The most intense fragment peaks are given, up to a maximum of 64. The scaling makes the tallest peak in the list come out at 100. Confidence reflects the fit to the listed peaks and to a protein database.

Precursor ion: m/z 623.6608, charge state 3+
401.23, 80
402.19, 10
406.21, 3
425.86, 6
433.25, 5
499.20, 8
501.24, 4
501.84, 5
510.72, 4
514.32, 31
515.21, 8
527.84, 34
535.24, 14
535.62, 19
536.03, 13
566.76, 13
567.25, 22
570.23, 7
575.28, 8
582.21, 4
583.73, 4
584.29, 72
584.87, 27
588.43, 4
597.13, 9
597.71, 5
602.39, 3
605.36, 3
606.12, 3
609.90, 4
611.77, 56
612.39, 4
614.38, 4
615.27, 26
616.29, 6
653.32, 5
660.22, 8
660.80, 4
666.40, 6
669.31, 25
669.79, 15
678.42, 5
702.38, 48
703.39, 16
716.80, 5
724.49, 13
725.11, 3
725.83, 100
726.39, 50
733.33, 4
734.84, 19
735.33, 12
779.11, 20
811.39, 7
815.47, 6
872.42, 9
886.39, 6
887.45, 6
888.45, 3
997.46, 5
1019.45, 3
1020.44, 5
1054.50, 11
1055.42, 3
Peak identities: y3 +PER = 401.23, y4 +L = 514.32, y5 +T = 615.27, y6 +S = 702.38, y7 +I = 815.47, y8 +G = 872.42, y9^2+ +E = 501.24, y14^2+ = 725.83, b3 +[TMTpro]-NYA = 653.32, b4 +A = 724.49, b5 +S = 811.39, b7 +GE = 997.46, b7^2+ = 499.20, b8 +G = 1054.50, b8^2+ = 527.84, b9^2+ +I = 584.29, b11^2+ +ST = 678.42, b12^2+ +L = 734.84, b11-H2O^2+ = 669.31, y3 isotope = 402.19, y4 isotope = 515.21, y5 isotope = 616.29, y6 isotope = 703.39, b8 isotope = 1055.42
Proposed peptides:
#1 [TMTpro]-NYAASGEGISTLPER | confident
Modified residues: a TMTpro tag on the N-terminus | Chemical formula: C74[13C]7H130N20[15N]2O28 | Monoisotopic mass: 1867.9600 Da | Precursor error: +0.3 ppm | Matched intensity: 58% | Protein match: Xaa-Pro dipeptidyl-peptidase C-terminal domain-containing protein (KY5_7108, A0A291QKT7) | Residues whose order the peaks leave open: Y2-A3, P13-R15

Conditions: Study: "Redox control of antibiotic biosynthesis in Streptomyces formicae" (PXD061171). Taxon: Streptomyces formicae. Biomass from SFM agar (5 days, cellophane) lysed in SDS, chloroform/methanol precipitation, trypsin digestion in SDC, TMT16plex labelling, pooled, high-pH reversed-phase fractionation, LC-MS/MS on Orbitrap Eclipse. Sample conditions: material: whole-cell biomass; medium: SFM agar; time: 5 days growth. Proteins were digested with trypsin. Precursors were fragmented using CID; instrument: Orbitrap Eclipse. The fragment scans are low resolution (about ±0.5 m/z).